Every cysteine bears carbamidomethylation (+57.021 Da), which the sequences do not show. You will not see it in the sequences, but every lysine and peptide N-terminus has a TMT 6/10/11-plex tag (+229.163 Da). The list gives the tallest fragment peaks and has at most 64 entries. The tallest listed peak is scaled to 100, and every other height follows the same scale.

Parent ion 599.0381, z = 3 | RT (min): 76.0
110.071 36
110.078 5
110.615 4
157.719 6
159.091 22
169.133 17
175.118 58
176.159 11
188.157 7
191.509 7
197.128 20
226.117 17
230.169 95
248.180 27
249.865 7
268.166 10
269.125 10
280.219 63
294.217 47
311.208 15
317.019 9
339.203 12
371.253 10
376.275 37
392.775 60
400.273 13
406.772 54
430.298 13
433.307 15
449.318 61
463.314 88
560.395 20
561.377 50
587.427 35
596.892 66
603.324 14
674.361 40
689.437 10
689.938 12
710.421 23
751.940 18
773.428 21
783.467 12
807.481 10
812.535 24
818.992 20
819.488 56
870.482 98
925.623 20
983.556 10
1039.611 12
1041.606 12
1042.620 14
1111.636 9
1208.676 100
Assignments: y1 (175.118); y4 (603.324); y5 (674.361); y6 (773.428); y7 (870.482); y8 (983.556); y11 (1208.676); b1 (587.427); b1++ (294.217); b3++ (371.253); b4 (812.535); b4++ (406.772); b5 (925.623); b5++ (463.314); b7++ (561.377); b8++ (596.892); b9++ (689.938); PV-CO internal (169.133); PV internal (197.128); PGA internal (226.117); PVA internal (268.166); PGAL internal (339.203); Imm-W (159.091); cleaved tag (230.169)
Putative IDs: {"KPGALPVAWLER": 0.99}
Modifications: only the fixed ones
Precursor error: +0.2 ppm
Share of listed intensity explained: 60%
Bond coverage: 9 of 11
Protein: GPI-anchor transamidase component GPAA1 (Gpaa1, Q9WTK3)
Residues: 83-94
Observed mass: 1794.092 Da
Order not shown by the fragments: P2-G3, L10-E11

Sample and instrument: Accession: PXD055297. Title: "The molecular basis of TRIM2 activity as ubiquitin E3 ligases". Organisms in this study: Homo sapiens and Mus musculus. Experimental condition: method: TMT isobaric labelling, high pH reversed-phase fractionation, nanoLC-MS/MS DDA; fraction: fraction 7. Digestion: trypsin. For these spectra the fragmentation method was HCD.